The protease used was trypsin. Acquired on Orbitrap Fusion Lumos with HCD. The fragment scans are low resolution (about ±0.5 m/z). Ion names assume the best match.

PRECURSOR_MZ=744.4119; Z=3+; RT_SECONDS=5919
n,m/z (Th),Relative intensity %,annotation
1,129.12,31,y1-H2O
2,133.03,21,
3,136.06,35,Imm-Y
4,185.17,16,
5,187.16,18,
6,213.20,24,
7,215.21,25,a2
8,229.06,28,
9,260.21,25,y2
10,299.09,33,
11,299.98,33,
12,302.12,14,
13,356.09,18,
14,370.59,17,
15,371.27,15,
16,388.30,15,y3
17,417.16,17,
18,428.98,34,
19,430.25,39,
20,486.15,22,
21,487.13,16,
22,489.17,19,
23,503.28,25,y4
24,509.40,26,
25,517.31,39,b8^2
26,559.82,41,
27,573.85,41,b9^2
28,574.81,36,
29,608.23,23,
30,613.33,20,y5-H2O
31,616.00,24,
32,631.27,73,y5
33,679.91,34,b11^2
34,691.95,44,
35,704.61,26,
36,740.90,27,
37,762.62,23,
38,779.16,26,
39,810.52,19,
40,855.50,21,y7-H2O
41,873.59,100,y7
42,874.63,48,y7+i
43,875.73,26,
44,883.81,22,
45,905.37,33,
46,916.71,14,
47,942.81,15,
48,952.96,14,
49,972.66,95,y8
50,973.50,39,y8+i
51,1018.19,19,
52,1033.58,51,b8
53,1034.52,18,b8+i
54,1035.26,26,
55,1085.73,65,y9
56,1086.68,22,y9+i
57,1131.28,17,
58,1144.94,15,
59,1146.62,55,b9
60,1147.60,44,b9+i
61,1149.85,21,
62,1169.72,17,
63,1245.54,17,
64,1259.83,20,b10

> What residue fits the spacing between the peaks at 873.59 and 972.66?
The interval measures 99.07 and matches valine (V), residue mass 99.07.

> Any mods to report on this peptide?
Nope.

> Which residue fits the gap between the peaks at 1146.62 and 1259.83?
A residue mass of 113.08, that of leucine or isoleucine (L/I), matches the observed gap of 113.21.

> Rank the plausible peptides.
  LEKEQLEYIIVELQDQLK (99%)

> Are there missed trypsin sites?
1, namely after K3.

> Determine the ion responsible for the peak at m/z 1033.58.
The signal at m/z 1033.58 is annotated b8: the first 8 residues (LEKEQLEY), charge 1+.

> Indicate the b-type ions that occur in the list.
b8, b9, b10 and b11.

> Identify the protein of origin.
RUN domain-containing protein 3B (Rundc3b, Q6PDC0), residues 304 to 321.